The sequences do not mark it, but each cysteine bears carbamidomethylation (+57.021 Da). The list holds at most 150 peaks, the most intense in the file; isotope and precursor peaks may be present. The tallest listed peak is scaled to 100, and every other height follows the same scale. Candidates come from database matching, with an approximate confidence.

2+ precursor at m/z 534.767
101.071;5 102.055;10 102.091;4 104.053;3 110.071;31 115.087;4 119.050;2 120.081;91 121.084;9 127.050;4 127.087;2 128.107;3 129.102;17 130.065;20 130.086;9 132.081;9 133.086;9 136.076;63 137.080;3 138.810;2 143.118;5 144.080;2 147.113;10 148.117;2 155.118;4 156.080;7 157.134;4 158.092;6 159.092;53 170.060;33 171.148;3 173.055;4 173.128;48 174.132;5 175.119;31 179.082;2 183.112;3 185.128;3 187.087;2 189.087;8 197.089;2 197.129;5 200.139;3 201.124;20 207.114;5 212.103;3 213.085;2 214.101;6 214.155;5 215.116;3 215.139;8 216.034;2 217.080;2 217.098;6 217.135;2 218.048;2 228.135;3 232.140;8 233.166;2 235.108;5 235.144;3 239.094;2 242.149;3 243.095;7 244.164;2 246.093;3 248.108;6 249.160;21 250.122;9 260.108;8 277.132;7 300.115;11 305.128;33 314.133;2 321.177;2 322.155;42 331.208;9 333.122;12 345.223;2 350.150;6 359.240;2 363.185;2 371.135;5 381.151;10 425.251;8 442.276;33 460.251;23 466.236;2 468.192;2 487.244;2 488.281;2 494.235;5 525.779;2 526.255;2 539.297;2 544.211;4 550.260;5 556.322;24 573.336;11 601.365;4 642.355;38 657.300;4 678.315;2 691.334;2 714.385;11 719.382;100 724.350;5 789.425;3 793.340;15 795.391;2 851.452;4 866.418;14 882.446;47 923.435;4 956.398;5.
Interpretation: WYYNPAVR
Assignment confidence: 0.99
Lower-ranked matches: none
Mods: none; Calculated mass: 1067.5189 Da; Matched intensity: 35%; Taxon: Danio rerio; Measured neutral mass: 1067.519 Da
Explained peaks: 175.12 [y1], 345.22 [y3], 442.28 [y4], 556.32 [y5], 719.38 [y6], 882.45 [y7], 350.15 [b2], 158.09 [y1-NH3], 425.25 [y4-NH3], 539.30 [y5-NH3], 322.16 [a2], 526.26 [parent-NH3++], 136.08 [immonium Y], 159.09 [immonium W], 137.08 [immonium Y M+1]

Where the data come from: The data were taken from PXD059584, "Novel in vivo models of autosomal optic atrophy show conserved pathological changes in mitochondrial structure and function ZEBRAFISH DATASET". Species: Danio rerio. Sample conditions: material: larval heads. Protein digestion was performed with trypsin. Spectra were acquired on Q Exactive. Processing: isotope clusters collapsed and converted to charge 1; other peaks left as measured.